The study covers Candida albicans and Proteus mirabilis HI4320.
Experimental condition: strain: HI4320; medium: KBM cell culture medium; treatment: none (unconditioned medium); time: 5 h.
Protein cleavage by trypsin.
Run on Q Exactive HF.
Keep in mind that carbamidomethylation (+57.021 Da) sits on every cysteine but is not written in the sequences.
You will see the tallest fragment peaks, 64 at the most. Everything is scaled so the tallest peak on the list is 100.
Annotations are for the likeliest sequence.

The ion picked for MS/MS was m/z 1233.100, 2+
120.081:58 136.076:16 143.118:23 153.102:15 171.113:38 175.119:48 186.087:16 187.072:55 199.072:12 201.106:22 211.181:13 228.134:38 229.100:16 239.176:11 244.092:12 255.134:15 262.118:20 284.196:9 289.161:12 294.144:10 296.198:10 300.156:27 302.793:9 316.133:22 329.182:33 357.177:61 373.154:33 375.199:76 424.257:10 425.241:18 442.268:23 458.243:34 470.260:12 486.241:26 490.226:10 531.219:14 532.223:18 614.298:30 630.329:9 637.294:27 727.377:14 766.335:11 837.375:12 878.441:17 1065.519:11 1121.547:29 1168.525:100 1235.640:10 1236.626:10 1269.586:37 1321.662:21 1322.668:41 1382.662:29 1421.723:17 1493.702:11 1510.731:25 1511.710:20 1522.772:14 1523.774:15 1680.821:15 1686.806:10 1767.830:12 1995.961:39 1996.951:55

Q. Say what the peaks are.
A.
y1+ +R 175.119
y3+ +AE 375.199
y4+ +D 490.226
y5+ +F 637.294
y6+ +E 766.335
y7+ +A 837.375
y10+ +PAY 1168.525
y11+ +T 1269.586
y12+ +L 1382.662
y13+ +Q 1510.731
y15+ +GI 1680.821
y18+ +PMS 1995.961
b2+ +GL 171.113
b3+ +G 228.134
b4+ +E 357.177
b5+ +I 470.260
y13-NH3+ 1493.702
b2-H2O+ 153.102
a2+ 143.118
a4+ 329.182
a5+ 442.268
internal GE 187.072
internal PM-CO 201.106
internal PM 229.100
internal LGE 300.156
internal PMS 316.133
internal PMSG 373.154
internal PMSGI 486.241
internal PMSGIQ 614.298
immonium F 120.081
immonium Y 136.076
y18+ isotope 1996.951

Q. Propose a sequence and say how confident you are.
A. GLGEIPMSGIQLTPAYAEFDAER [99%]

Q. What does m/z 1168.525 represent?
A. It is y10+ at m/z 1168.525: the last 10 residues (PAYAEFDAER), charge 1+.

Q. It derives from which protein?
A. Hydrogenase maturation factor (hypD, B4F2X5, Proteus mirabilis), residues 291 to 313.